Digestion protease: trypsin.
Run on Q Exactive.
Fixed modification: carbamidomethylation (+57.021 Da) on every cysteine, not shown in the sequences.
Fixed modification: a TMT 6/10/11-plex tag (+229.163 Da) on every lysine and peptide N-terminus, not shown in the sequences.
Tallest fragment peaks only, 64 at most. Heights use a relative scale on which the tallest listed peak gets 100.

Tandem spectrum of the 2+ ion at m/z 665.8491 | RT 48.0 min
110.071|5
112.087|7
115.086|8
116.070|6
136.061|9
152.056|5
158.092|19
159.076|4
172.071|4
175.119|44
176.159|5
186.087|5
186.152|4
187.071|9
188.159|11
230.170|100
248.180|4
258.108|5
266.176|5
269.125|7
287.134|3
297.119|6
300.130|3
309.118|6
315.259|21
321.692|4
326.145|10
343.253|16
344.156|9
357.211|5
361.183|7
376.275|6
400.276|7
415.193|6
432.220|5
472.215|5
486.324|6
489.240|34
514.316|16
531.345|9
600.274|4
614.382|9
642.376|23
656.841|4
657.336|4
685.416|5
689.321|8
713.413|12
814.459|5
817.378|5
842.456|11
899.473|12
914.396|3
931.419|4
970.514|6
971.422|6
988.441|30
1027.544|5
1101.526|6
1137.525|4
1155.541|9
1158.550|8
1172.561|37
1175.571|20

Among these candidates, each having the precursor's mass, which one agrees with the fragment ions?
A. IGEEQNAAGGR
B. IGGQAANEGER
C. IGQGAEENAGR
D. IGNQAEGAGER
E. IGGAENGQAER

IGNQAEGAGER, option D.

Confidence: 0.99
Peak labels: y1 175.12 | y3 361.18 | y4 432.22 | y5 489.24 | y7 689.32 | y8 817.38 | y9 931.42 | y10 988.44 | b1 343.25 | b2 400.28 | b3 514.32 | b4 642.38 | b5 713.41 | b6 842.46 | b7 899.47 | b8 970.51 | b9 1027.54 | y1-NH3 158.09 | y2-NH3 287.13 | y3-NH3 344.16 | y4-NH3 415.19 | y5-NH3 472.22 | y6-H2O 600.27 | y9-NH3 914.40 | y10-NH3 971.42 | a1 315.26 | a3 486.32 | a4 614.38 | a5 685.42 | a6 814.46 | parent-H2O 2+ 656.84 | parent-NH3 2+ 657.34 | int EG-CO 159.08 | int GN 172.07 | int GAG 186.09 | int EG 187.07 | int AEG 258.11 | int GNQ 300.13 | imm. R-NH3 112.09 | cleaved tag 230.17